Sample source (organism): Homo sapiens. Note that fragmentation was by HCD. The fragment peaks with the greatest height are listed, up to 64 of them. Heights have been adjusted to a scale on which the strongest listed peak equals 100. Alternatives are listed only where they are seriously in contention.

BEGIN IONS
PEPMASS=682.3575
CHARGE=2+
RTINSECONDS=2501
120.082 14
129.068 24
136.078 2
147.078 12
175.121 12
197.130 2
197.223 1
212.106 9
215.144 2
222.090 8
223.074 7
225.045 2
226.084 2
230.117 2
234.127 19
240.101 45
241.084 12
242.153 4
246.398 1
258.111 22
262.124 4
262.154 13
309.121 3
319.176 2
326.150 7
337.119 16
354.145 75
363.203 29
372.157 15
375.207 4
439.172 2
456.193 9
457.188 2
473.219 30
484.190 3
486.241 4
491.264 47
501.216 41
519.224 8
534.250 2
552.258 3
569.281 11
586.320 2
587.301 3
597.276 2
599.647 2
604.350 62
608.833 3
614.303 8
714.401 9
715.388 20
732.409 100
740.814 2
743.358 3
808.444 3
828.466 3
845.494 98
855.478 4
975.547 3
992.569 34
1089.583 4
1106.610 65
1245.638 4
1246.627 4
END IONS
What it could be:
1. EQNFLQLQTSR (99%)
Elemental formula: C58H94N18O20 | Monoisotopic mass: 1362.6892 Da | Bonds covered: 9 of 10 | Protein: C-type lectin domain family 4 member M (CLEC4M, Q9H2X3) | Protein positions: 311-321 | Taxon: Homo sapiens | Precursor neutral mass: 1362.700 Da | Order not shown by the fragments: E1-Q2
Peak annotations:
* 120.082 = imm. F
* 175.121 = y_1
* 230.117 = a_2
* 234.127 = internal-NF-CO
* 240.101 = b_2-H2O
* 241.084 = b_2-NH3
* 242.153 = internal-LQ
* 258.111 = b_2
* 262.124 = internal-NF
* 262.154 = y_2
* 354.145 = b_3-H2O
* 363.203 = y_3
* 372.157 = b_3
* 375.207 = internal-NFL
* 491.264 = y_4
* 501.216 = b_4-H2O
* 519.224 = b_4
* 604.350 = y_5
* 608.833 = y_10-H2O²⁺
* 614.303 = b_5-H2O
* 714.401 = y_6-H2O
* 715.388 = y_6-NH3
* 732.409 = y_6
* 828.466 = y_7-NH3
* 845.494 = y_7
* 992.569 = y_8
* 1089.583 = y_9-NH3
* 1106.610 = y_9